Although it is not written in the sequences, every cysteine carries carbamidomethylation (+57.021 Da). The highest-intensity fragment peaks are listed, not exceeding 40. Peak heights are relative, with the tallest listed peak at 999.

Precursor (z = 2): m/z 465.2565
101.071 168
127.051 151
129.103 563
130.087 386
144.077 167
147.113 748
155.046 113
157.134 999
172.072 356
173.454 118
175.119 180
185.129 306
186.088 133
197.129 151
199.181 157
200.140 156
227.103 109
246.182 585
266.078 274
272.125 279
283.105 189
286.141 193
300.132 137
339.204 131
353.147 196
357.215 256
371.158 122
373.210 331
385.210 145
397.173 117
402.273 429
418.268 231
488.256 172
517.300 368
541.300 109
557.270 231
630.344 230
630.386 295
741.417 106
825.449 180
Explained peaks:
ion	m/z
y1+ +K	147.113
y2+ +V	246.182
y4+ +GV	402.273
y5+ +D	517.300
y6+ +L	630.386
b2+ +NG	172.072
b3+ +Q	300.132
y1-H2O+	129.103
y1-NH3+	130.087
y7-NH3+	741.417
b2-NH3+	155.046
b3-NH3+	283.105
a2+	144.077
int DGV	272.125
int LDG	286.141
int LDGV	385.210
Q immonium	101.071
Peptide: NGQLDGVVK
Match probability: 0.70
Other candidates: NGQIDGVVK (confidence 0.25)

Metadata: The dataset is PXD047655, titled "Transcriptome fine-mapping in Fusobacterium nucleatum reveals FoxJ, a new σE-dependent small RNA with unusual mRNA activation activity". Source species: Fusobacterium nucleatum subsp. nucleatum ATCC 23726. Recorded for this sample: strain: ATCC 23726; material: cells; genome: NZ_CP028109.1. The digest was prepared with trypsin. Which instrument and fragmentation? Orbitrap Fusion and HCD.